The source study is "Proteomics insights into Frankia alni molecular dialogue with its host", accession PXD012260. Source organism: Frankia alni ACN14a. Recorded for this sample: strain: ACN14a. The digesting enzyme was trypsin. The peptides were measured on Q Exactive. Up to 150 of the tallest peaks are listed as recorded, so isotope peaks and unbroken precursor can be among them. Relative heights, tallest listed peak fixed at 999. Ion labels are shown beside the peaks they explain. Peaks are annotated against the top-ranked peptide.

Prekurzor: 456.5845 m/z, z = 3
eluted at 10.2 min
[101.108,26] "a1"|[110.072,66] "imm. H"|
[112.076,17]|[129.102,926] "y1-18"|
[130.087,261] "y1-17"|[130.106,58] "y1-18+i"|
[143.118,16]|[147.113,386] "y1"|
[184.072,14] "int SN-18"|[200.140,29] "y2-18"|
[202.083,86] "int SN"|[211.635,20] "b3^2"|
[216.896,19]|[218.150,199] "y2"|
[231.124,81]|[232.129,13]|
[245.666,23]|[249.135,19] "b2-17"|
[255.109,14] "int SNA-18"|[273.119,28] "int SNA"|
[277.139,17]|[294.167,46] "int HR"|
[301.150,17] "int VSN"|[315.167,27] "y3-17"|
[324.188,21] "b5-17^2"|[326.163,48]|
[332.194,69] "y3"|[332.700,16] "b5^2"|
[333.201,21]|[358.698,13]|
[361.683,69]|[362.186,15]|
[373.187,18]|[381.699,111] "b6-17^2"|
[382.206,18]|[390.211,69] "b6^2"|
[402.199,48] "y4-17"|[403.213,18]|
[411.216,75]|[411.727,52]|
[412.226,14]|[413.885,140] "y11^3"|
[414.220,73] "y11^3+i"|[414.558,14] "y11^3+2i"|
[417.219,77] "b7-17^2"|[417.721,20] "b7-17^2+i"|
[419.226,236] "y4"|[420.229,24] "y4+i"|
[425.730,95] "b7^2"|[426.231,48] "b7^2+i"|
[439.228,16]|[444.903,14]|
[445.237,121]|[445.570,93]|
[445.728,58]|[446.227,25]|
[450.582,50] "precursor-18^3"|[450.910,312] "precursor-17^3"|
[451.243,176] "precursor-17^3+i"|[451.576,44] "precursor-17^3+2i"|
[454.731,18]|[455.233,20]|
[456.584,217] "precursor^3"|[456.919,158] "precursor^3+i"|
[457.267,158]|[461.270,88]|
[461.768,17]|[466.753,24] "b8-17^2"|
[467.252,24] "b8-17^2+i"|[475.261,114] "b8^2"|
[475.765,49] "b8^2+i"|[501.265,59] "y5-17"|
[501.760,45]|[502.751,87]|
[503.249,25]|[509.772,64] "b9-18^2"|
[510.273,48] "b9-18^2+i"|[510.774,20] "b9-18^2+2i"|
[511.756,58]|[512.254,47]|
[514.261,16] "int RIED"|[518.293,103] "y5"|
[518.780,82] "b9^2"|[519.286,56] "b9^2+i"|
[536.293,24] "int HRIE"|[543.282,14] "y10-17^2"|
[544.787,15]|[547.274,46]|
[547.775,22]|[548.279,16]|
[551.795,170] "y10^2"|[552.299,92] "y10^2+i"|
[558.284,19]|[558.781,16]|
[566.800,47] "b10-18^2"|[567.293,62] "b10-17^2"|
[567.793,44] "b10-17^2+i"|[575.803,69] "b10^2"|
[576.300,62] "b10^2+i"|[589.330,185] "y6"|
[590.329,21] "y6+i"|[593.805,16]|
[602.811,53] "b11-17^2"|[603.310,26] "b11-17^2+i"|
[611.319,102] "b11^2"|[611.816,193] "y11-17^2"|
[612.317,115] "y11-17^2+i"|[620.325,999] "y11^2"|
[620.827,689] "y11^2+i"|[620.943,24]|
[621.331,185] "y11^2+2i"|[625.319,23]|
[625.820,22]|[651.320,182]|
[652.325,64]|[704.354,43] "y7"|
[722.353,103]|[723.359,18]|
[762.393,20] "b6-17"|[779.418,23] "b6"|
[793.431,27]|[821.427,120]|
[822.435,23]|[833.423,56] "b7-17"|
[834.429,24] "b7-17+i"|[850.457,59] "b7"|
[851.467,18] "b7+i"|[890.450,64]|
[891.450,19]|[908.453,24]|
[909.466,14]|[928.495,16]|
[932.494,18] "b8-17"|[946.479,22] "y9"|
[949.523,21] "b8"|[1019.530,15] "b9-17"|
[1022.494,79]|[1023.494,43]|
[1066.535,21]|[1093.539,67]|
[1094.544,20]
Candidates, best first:
1) KHRIEDAVSNAK (very strong, 99%)
Chemical formula: C57H98N20O19; Calculated monoisotopic mass: 1366.7317 Da; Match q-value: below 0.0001; Residues whose order the peaks leave open: I4-E5